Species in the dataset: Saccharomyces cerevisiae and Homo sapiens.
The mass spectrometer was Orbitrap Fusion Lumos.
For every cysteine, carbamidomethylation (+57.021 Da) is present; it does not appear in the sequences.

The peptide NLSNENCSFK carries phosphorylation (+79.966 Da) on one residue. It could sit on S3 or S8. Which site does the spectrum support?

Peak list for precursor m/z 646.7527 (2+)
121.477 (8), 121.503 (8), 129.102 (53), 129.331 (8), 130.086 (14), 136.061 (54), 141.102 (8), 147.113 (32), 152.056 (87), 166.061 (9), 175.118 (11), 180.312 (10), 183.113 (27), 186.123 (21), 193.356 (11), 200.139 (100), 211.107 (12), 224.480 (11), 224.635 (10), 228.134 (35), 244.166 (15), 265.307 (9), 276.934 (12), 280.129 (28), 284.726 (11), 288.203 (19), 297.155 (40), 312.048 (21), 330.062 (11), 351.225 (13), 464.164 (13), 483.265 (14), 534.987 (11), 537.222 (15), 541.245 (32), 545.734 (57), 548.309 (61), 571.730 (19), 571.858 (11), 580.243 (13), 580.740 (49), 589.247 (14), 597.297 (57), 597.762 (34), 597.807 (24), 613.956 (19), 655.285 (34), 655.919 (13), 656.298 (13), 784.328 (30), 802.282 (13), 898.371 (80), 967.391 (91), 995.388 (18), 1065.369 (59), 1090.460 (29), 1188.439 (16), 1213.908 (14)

Ion(s) y6 at 784.328 and y7 at 898.371: match for S3, no match for S8. It is on S3, making the peptide NLS[+79.9663]NENCSFK.

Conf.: very high, 99%
Fragment annotation: 200.139 (a2), 967.391 (y8-H3PO4), 898.371 (y7), 1065.369 (y8), 129.102 (y1-H2O), 297.155 (b3-H3PO4), 228.134 (b2), 597.762 (parent-H3PO4²⁺), 655.285 (y5), 147.113 (y1), 541.245 (y4), 784.328 (y6), 130.086 (y1-NH3), 656.298 (y5 isotope), 211.107 (b2-NH3)